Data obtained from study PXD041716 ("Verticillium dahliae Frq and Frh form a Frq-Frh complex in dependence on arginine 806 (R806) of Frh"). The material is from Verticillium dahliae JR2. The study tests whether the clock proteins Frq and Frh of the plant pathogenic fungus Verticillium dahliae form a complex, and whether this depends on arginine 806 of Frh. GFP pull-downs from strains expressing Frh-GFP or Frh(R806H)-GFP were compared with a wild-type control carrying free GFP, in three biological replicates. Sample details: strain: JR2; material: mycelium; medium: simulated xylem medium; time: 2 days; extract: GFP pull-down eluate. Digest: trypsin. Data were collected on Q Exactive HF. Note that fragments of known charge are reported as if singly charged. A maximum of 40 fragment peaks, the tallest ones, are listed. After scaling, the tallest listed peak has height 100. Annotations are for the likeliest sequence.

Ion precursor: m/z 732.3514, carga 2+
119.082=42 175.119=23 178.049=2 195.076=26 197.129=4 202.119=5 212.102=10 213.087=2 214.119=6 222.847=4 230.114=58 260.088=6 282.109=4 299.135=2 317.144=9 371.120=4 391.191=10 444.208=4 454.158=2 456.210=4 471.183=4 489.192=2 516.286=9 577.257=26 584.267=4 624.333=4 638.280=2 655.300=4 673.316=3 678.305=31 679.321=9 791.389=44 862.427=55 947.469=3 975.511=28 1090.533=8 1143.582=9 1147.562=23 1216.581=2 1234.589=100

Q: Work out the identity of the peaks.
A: {"y1 +R": 175.119, "y3 +TD": 391.191, "y5 +GE": 577.257, "y6 +T": 678.305, "y7 +L": 791.389, "y8 +A": 862.427, "y9 +L": 975.511, "y10 +D": 1090.533, "y11 +G": 1147.562, "y12 +S": 1234.589, "b2 +TQ": 230.114, "b3 +S": 317.144, "b5 +GD": 489.192, "b7 +LA": 673.316, "y12-H2O": 1216.581, "b2-H2O": 212.102, "b2-NH3": 213.087, "b3-H2O": 299.135, "b5-H2O": 471.183, "b6-H2O": 584.267, "b7-H2O": 655.300, "a2": 202.119, "int SGD": 260.088}

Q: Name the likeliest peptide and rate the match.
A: TQSGDLALTGETDR
Probability: 99%